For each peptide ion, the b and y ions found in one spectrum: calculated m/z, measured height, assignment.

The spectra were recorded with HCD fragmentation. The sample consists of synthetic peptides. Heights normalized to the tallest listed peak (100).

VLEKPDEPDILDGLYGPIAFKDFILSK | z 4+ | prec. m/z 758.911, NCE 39
147.113 34 y1
213.160 100 b2
234.145 64 y2
342.202 7 b3
347.229 39 y3
460.313 13 y4
499.289 3 y8^2
534.808 5 y9^2
591.350 3 y10^2
607.381 14 y5
639.876 17 y11^2
668.387 25 y12^2
711.362 4 b13^2
722.408 26 y6
749.919 15 y13^2
809.421 4 b22^3
834.972 4 y15^2
850.503 16 y7
892.485 9 y16^2
997.572 21 y8
1068.609 26 y9
1136.583 12 b10
1181.693 4 y10
1278.746 13 y11
1335.767 17 y12
1498.830 7 y13

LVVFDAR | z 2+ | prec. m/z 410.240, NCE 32
175.119 12 y1
213.160 28 b2
246.156 100 y2
254.629 1 y4^2
304.164 1 y5^2
312.228 1 b3
361.183 10 y3
508.251 23 y4
607.320 76 y5
706.388 11 y6

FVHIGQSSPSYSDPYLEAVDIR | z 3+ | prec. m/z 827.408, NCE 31
175.119 14 y1
202.119 2 y3^2
288.203 100 y2
384.203 32 b3
385.203 5 b7^2
403.230 16 y3
408.235 1 y7^2
428.719 1 b8^2
477.246 3 b9^2
497.287 16 b4
502.298 14 y4
520.762 3 b10^2
538.293 39 y9^2
554.309 6 b5
573.336 40 y5
595.806 3 y10^2
602.293 3 b11^2
645.809 2 b12^2
682.367 14 b6
702.378 66 y6
751.849 4 b14^2
769.399 11 b7
812.896 3 y14^2
815.462 52 y7
833.381 4 b15^2
856.431 27 b8
978.525 26 y8
1040.516 14 b10
1075.578 86 y9
1190.605 12 y10
1203.579 4 b11
1277.637 12 y11
1290.611 4 b12
1405.638 25 b13
1440.701 2 y12
1527.733 2 y13
1665.754 1 b15

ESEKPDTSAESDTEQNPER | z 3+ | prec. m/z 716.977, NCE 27
175.119 12 y1
217.082 7 b2
304.162 8 y2
386.683 11 y6^2
401.214 100 y3
437.207 13 y7^2
473.212 20 b9^2
515.257 78 y4
537.733 70 b10^2
538.236 47 y9^2
571.272 6 b5
581.249 35 b11^2
602.757 10 y10^2
638.276 7 y11^2
638.762 85 b12^2
643.316 89 y5
681.792 8 y12^2
686.299 11 b6
689.286 46 b13^2
753.808 37 b14^2
772.358 78 y6
787.347 11 b7
817.837 25 b15^2
873.406 66 y7
874.858 46 b16^2
945.416 24 b9
988.433 45 y8
1074.459 32 b10
1075.465 73 y9
1204.508 18 y10
1276.518 14 b12

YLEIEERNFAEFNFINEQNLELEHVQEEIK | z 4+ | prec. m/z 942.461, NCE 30
147.113 35 y1
260.197 34 y2
277.155 100 b2
389.239 9 y3
406.197 63 b3
441.738 9 y7^2
518.282 18 y4
597.793 9 b9^2
633.312 12 b10^2
646.341 38 y5
683.864 11 y11^2
697.833 22 b11^2
740.886 19 y12^2
745.409 36 y6
771.367 14 b12^2
804.915 9 y13^2
828.389 11 b13^2
869.436 13 y14^2
882.468 52 y7
901.923 19 b14^2
926.458 62 y15^2
933.468 23 b7
983.000 37 y16^2
1011.511 41 y8
1040.507 8 y25^3
1047.510 32 b8
1056.534 16 y17^2
1113.556 17 y18^2
1124.595 43 y9
1164.230 12 y28^3
1194.579 21 b9
1251.611 20 y20^2
1253.637 57 y10
1265.616 34 b10
1366.721 33 y11
1394.659 44 b11
1480.764 29 y12
1737.865 9 y14

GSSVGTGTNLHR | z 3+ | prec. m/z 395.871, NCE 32
145.061 30 b2
156.593 4 y2^2
175.119 96 y1
213.135 3 y3^2
232.093 5 b3
270.156 9 y4^2
312.178 83 y2
320.680 16 y5^2
349.191 40 y6^2
399.714 26 y7^2
425.262 46 y3
428.225 44 y8^2
477.759 4 y9^2
506.246 1 b11^2
539.305 63 y4
640.353 30 y5
697.374 100 y6
798.422 13 y7
855.443 56 y8